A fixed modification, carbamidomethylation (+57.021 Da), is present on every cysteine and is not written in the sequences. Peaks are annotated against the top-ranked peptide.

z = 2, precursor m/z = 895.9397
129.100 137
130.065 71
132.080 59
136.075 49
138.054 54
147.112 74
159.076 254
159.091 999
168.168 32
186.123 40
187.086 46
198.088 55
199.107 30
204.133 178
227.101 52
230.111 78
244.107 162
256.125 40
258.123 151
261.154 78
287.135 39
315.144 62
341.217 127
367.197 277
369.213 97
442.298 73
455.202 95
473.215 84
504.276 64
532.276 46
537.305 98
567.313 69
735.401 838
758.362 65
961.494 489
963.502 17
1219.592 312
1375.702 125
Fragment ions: y1 = 147.112, y2 = 204.133, y3 = 367.197, y5 = 537.305, y7 = 735.401, y9 = 961.494, y12 = 1219.592, b2 = 159.076, b3 = 230.111, b5 = 473.215, y2-H2O = 186.123, b5-H2O = 455.202, int PT = 199.107, int PE = 227.101, int WG = 244.107, int AW = 258.123, int AWG = 315.144, int PTGL = 369.213, int PTGLY = 532.276, Y immonium = 136.075, W immonium = 159.091
Suggested sequence: SAAWGVGSNPEPTGLYGK
Est. probability: 99%
Next best: none
Modifications: none | Error: +0.7 ppm | Bond coverage: 10 of 17 | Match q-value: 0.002 | Measured neutral mass: 1789.865 Da | Stretches of unproven order: S1-A2, W4-G5, G7-N9, P10-E11, P12-T13, G14-L15

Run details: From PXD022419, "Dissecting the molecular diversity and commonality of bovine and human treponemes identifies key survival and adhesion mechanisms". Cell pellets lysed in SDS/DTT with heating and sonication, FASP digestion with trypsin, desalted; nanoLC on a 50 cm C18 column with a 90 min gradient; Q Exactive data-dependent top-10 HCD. Recorded for this sample: material: cell pellet. Protease for the digest: trypsin. Tandem mass spectra were obtained on Q Exactive.